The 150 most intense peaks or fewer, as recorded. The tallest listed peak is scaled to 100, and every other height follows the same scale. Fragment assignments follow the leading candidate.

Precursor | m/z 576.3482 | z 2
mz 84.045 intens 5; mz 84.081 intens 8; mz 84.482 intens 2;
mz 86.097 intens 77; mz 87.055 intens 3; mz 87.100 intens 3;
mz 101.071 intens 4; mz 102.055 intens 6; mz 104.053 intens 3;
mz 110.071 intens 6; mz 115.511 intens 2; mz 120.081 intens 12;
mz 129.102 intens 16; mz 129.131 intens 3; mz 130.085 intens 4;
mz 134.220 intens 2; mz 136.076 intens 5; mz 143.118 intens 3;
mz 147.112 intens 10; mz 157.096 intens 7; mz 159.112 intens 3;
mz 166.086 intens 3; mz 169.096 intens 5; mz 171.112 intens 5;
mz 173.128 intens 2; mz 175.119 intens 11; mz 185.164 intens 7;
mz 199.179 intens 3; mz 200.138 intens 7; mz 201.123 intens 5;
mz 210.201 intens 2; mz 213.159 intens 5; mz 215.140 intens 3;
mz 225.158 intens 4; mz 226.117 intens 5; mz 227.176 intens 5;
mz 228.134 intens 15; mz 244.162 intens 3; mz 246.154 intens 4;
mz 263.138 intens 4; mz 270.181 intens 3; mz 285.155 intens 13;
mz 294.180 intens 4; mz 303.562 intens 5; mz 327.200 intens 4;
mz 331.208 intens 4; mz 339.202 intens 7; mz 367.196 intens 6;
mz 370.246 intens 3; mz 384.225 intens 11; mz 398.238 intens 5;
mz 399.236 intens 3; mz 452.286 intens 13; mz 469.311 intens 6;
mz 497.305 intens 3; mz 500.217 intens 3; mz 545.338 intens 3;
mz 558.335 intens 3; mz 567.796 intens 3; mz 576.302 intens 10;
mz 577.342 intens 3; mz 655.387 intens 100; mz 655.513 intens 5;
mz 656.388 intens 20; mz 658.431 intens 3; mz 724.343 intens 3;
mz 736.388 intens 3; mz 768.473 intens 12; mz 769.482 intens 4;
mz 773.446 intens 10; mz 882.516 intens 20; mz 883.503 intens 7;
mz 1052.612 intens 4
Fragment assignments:
- 175.119: y1
- 331.208: y3
- 558.335: y5
- 655.387: y6
- 768.473: y7
- 882.516: y8
- 1052.612: y10
- 157.096: b2
- 270.181: b3
- 384.225: b4
- 497.305: b5
- 367.196: b4-NH3
- 129.102: a2
- 469.311: a5
- 143.118: int(GL-CO)
- 171.112: int(GL)
- 200.138: int(LN-CO)
- 228.134: int(LN)
- 285.155: int(GLN)
- 398.238: int(GLNL)
- 86.097: imm(L/I)
- 87.055: imm(N)
- 87.100: imm(L/I) iso1
- 656.388: y6 iso1
- 769.482: y7 iso1
Suggested sequence: VGLNLPNIGVR (0.99)
Molecular formula: C51H90N16O14
Calculated mass: 1150.6822 Da
Bonds covered: 8 of 10
Protein: Mevalonate kinase (MVK, Q5E9T8)
Residues: 49-59
Protein's organism: Bos taurus
Neutral mass: 1150.682 Da
Order not fixed by the main ion series: N7-I8, G9-V10

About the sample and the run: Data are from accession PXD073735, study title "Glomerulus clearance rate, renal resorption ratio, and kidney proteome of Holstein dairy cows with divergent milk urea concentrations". Species sampled: Bos taurus. Recorded for this sample: strain: German Holstein; material: kidney cortex and medulla; medium: total mixed ration, 15% crude protein. Cleaved with trypsin. Spectra from Q Exactive HF.